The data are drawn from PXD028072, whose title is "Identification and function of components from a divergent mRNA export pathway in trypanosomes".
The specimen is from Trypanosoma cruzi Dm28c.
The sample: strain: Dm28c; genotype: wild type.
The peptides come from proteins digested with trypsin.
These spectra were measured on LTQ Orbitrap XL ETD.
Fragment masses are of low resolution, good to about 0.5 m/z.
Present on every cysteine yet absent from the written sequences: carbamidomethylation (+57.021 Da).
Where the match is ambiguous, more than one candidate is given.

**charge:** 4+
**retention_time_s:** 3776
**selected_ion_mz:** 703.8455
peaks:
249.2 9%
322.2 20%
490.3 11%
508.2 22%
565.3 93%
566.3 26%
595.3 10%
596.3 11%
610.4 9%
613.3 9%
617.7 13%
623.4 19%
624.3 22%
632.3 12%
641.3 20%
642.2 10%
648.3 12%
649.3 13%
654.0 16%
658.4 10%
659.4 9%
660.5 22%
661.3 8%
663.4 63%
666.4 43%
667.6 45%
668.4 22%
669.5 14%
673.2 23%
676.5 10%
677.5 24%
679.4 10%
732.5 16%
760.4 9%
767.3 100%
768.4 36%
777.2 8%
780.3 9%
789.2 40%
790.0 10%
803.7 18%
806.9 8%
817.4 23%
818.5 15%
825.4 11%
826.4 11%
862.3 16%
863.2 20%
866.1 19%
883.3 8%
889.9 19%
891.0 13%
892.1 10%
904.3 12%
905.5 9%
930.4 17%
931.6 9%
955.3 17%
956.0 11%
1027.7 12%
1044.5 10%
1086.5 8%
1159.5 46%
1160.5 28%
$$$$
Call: AGPYGQIFRPDNFIFGQSGAGNNWAK (confidence 0.90)
Modifications: none
Share of listed intensity explained: 13%
Bond coverage: 7 of 25
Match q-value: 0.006
Observed mass: 2811.353 Da
Order taken from the database: A1-F13, G16-Q17, A20-G21, N22-K26
Assignments: 789.2 -> b14^2, 817.4 -> y8, 955.3 -> b17^2, 862.3 -> b15^2, 732.5 -> b13^2, 818.5 -> y8+i, 904.3 -> y9, 632.3 -> y5, 760.4 -> y7